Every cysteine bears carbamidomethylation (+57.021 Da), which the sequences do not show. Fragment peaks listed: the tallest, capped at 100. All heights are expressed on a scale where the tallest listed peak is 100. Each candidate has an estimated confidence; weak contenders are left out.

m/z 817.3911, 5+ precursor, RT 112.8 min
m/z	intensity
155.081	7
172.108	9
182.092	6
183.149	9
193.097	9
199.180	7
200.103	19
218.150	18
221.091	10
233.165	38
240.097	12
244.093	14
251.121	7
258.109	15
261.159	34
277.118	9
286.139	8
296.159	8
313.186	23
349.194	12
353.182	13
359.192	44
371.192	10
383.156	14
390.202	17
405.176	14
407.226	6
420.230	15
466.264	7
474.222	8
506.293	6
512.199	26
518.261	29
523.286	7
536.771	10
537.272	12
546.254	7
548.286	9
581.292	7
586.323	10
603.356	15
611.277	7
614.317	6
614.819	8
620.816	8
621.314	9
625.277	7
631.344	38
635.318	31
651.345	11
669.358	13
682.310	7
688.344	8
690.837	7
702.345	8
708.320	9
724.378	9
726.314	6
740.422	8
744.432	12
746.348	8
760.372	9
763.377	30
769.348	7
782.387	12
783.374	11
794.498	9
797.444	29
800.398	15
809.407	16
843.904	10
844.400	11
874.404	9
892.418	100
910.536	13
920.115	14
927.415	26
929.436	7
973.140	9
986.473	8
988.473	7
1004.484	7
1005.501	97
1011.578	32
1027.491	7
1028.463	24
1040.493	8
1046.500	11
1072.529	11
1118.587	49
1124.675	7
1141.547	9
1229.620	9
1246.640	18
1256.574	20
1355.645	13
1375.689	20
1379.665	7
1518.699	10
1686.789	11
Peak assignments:
359.192 → y3 +PDK
474.222 → y4 +D
611.277 → y5 +H
682.310 → y6 +A
769.348 → y7 +S
927.415 → y9 +GT
1028.463 → y10 +T
1141.547 → y11 +L
1256.574 → y12 +D
1355.645 → y13 +V
1518.699 → y14 +Y
1686.789 → y16 +PA
843.904 → y16(2+)
1379.665 → y26(2+)
920.115 → y26(3+)
200.103 → b2 +QA
313.186 → b3 +I
669.358 → b7
800.398 → b8 +M
1004.484 → b10 +FG
892.418 → y17-NH3(2+)
182.092 → b2-H2O
296.159 → b3-NH3
523.286 → b5-H2O
581.292 → b6-NH3
651.345 → b7-H2O
782.387 → b8-H2O
783.374 → b8-NH3
986.473 → b10-H2O
172.108 → a2
244.093 → int DGA
286.139 → int IDG
546.254 → int PAYVD
844.400 → y16(2+) iso1
Peptide candidates:
1) QAIIDGAMFGYGTPIGTHFAPHNPAYVDLTGTSAHDPDK - 90%
PTMs: none
Theoretical neutral mass: 4081.9269 Da
Explained intensity: 34%
Cleavages seen: 18 of 38
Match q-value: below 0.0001
Protein's organism: Ruegeria pomeroyi
Residues the ladder does not order: Q1-A2, I4-A7, F9-G10, Y11-T13, P14-N23, P24-A25, G31-T32, P37-K39

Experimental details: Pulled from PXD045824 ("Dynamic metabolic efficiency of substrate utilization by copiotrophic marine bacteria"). Organisms in this study: Alteromonas macleodii and Ruegeria pomeroyi DSS-3. Conditions of this sample: strain: DSS-3; material: cells; medium: acetate. Protease: trypsin. Acquired on Orbitrap Fusion.